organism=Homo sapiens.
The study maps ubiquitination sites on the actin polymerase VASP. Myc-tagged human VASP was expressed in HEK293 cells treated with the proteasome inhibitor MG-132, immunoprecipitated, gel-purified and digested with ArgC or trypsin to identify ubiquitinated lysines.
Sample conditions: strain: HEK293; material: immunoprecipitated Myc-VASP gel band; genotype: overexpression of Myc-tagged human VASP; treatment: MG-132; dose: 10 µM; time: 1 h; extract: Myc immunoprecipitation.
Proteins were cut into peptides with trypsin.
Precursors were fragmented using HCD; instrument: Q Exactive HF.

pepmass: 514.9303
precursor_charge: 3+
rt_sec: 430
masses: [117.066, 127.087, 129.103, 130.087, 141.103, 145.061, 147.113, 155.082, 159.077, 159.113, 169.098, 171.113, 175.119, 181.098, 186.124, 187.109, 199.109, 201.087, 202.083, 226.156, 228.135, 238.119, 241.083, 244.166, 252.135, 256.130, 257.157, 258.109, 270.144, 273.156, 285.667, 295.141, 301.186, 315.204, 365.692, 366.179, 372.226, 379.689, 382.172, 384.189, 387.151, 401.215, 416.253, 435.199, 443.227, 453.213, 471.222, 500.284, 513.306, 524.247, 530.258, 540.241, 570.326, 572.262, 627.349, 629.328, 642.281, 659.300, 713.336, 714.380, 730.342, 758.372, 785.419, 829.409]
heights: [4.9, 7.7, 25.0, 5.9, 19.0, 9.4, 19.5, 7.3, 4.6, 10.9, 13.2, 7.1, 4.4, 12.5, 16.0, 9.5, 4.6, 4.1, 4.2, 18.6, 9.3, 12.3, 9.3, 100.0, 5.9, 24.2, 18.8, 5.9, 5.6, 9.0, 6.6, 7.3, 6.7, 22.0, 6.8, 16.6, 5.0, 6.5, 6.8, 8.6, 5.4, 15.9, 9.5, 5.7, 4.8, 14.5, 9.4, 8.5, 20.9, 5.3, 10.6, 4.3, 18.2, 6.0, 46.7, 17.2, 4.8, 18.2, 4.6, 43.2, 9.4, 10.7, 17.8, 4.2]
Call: VSK[Carbamidomethyl]QEEASGGPTAPK - 65% / [Carbamidomethyl]-VSKQEEASGGPTAPK - 20% / anything else - 15%
Positional isomers that this scan does not fully resolve.
Precursor neutral mass: 1541.769 Da
Matched peaks under the best match:
SG-28 internal	117.066
GP-28 internal	127.087
y1-18	129.103
y1-17	130.087
SG internal	145.061
y1	147.113
GP internal	155.082
AS internal	159.077
a2	159.113
b2-18	169.098
PT-28 internal	171.113
PT-18 internal	181.098
b2	187.109
PT internal	199.109
EA internal	201.087
SGG internal	202.083
y2-18	226.156
GPT-18 internal	238.119
y2	244.166
PTA-18 internal	252.135
GPT internal	256.130
y5^2	257.157
QE internal	258.109
PTA internal	270.144
SK[Carbamidomethyl] internal	273.156
y6^2	285.667
y3	315.204
b3	372.226
b6^2	379.689
QEE internal	387.151
SK[Carbamidomethyl]Q internal	401.215
y4	416.253
K[Carbamidomethyl]QE internal	443.227
b4	500.284
y5	513.306
SK[Carbamidomethyl]QE internal	530.258
y6	570.326
y7	627.349
b5	629.328
y8	714.380
b6	758.372
y9	785.419
b7	829.409